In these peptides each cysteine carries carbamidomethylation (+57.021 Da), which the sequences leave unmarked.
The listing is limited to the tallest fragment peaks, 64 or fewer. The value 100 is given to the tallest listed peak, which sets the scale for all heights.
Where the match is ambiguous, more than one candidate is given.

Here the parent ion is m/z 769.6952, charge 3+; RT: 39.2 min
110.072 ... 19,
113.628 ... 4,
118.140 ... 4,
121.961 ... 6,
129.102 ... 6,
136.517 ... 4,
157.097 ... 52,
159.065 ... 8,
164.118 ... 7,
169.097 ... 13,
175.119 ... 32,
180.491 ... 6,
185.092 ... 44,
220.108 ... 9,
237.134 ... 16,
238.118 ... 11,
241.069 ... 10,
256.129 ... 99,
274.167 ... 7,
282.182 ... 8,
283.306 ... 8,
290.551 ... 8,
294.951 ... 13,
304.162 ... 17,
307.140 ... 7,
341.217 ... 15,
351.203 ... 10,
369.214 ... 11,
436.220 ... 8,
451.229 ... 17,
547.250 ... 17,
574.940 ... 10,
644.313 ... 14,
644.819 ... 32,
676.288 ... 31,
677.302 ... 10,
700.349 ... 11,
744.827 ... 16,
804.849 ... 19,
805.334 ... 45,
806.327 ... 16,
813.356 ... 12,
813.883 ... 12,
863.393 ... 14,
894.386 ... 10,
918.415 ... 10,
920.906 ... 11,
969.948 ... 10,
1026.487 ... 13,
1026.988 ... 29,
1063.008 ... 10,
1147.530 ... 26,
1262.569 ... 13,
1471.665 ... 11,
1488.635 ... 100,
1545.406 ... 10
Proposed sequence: SPALVDVHPEDTQLEENEER [secure, 99%]
Mods: none; Mass error: -1.1 ppm; Explained intensity: 71%; Bonds covered: 13 of 19; Protein match: Beta-parvin (PARVB, Q9HBI1); Protein positions: 54-73; Precursor neutral mass: 2306.064 Da
Peak annotations:
110.072 → immonium H
157.097 → a2
169.097 → internal-PA
175.119 → y1
185.092 → b2
237.134 → internal-VH
238.118 → b3-H2O
256.129 → b3
282.182 → internal-PAL
304.162 → y2
341.217 → a4
351.203 → b4-H2O
369.214 → b4
451.229 → internal-VDVH
547.250 → y4
676.288 → y5
744.827 → y12^2+
804.849 → y13-NH3^2+
805.334 → y6
813.356 → y13^2+
918.415 → y7
969.948 → y16^2+
1026.487 → y17^2+
1026.988 → y17^2+ M+1
1147.530 → y9
1262.569 → y10
1488.635 → y12

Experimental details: The sample material stems from Homo sapiens. The peptide ions were fragmented by HCD.